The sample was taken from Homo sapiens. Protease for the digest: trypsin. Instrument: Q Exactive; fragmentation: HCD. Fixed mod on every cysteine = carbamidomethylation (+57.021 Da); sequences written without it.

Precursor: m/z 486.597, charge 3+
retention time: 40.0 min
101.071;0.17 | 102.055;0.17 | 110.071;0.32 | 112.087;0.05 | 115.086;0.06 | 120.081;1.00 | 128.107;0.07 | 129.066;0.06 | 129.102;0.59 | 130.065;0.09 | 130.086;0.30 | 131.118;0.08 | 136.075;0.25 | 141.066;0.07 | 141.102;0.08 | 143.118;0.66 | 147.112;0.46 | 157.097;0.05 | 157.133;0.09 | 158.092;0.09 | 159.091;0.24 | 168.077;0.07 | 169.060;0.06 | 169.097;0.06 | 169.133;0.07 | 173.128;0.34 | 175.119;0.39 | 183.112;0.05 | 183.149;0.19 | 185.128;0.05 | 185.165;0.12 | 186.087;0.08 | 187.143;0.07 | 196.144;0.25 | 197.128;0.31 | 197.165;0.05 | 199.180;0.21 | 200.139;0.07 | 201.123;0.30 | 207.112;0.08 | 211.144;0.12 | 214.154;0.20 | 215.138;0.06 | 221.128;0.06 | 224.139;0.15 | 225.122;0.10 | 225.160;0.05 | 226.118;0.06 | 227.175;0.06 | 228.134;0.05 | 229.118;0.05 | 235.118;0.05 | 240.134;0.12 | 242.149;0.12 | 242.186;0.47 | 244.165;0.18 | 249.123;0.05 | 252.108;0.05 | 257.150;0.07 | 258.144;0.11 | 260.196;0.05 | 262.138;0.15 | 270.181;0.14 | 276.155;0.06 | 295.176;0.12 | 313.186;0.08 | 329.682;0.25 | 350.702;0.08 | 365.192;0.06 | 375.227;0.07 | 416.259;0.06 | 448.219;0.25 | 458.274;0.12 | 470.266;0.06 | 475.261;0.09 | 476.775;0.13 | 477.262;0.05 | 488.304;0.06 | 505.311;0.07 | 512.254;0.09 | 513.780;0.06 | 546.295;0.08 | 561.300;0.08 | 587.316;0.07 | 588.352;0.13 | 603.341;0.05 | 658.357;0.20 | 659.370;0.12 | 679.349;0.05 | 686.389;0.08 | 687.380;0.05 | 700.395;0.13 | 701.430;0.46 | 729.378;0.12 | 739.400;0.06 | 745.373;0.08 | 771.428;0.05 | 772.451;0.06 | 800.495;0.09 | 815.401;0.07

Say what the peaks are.
y1 147.11; y2 276.16; y3 375.23; y4 488.30; y5^2 313.19; y8^2 470.27; y9^2 513.78; y10^2 587.32; b2 186.09; y1-H2O 129.10; y1-NH3 130.09; y2-H2O 258.14; b2-H2O 168.08; b2-NH3 169.06; b8-H2O 815.40; a1 101.07; a2 158.09; internal-LNH 365.19; E immonium 102.06; H immonium 110.07; F immonium 120.08

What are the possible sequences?
  QGVFSSLNHIVEK (prob. 0.99)